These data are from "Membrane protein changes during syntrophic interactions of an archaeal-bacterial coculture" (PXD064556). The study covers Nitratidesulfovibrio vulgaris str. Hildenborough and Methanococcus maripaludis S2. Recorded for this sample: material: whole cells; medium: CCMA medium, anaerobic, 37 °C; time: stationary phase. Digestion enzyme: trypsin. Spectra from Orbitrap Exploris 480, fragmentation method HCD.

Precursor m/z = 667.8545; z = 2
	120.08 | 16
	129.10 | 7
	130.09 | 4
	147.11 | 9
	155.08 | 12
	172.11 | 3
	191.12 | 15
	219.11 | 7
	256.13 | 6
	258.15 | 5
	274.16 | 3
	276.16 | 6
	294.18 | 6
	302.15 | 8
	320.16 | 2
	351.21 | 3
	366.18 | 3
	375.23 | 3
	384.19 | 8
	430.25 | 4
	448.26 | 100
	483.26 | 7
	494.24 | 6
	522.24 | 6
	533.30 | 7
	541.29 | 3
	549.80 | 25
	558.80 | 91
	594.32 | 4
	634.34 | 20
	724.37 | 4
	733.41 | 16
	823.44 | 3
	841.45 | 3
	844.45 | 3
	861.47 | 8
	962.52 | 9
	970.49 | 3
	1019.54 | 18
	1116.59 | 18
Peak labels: 120.08 immonium F, 129.10 y1-H2O+, 130.09 y1-NH3+, 147.11 y1+, 155.08 PG internal, 191.12 a2+, 219.11 b2+, 256.13 PGT internal, 258.15 y2-H2O+, 276.16 y2+, 375.23 y3+, 384.19 PGTQ internal, 483.26 PGTQV internal, 533.30 y5+, 549.80 y11-H2O++, 558.80 y11++, 594.32 y12++, 634.34 y6+, 733.41 y7+, 844.45 y8-NH3+, 861.47 y8+, 962.52 y9+, 1019.54 y10+, 1116.59 y11+
Candidate: FAPGTQVTGTVEK
Conf.: 99%
Modified residues: none; Chemical formula: C59H95N15O20; Calculated monoisotopic mass: 1333.6878 Da; Explained intensity: 67%; Organism: Nitratidesulfovibrio vulgaris; Observed mass: 1333.694 Da